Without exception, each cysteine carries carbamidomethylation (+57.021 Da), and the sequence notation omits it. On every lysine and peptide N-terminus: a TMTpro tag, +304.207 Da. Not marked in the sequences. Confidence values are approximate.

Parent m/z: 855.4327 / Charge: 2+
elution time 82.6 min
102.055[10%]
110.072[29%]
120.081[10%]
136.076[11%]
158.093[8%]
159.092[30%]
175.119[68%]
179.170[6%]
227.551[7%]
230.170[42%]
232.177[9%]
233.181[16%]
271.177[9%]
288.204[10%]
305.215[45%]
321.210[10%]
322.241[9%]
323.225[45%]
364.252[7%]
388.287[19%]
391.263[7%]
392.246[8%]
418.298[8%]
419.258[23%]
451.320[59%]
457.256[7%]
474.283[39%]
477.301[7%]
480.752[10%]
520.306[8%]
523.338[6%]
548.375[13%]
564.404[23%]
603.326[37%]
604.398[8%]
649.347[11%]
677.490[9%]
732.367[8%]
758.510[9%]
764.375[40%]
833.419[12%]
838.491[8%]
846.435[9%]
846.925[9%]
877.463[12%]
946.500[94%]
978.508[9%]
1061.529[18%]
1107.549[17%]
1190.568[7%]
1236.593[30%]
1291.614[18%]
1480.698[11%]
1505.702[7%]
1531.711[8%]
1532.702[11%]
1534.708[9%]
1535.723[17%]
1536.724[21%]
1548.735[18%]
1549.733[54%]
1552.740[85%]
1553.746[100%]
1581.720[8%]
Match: NTEDLTEEWLR
Estimated confidence: high, 90%
Elemental formula: C68[13C]7H117N17[15N]2O26
Theoretical neutral mass: 1708.8593 Da
Intensity explained: 45%
Cleavages seen: 10 of 10
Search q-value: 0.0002
From protein: Glia maturation factor beta (GMFB, P60983)
Residues: 125-135
Species: Homo sapiens
Order not shown by the fragments: none
Peak assignments:
175.119 y1
288.204 y2
474.283 y3
603.326 y4
732.367 y5
833.419 y6
946.500 y7
1061.529 y8
1190.568 y9
1291.614 y10
419.258 b1
520.306 b2
649.347 b3
764.375 b4
877.463 b5
978.508 b6
1107.549 b7
1236.593 b8
158.093 y1-NH3
271.177 y2-NH3
457.256 y3-NH3
391.263 a1
846.435 parent-H2O(2+)
846.925 parent-NH3(2+)
102.055 E immonium
159.092 W immonium
305.215 whole tag

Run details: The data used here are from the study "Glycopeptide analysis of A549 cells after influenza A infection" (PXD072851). Recorded for this sample: organism: Homo sapiens; influenza A virus; strain: A549; material: cells; fraction: F13. Digestion: trypsin. Fragmentation used: HCD.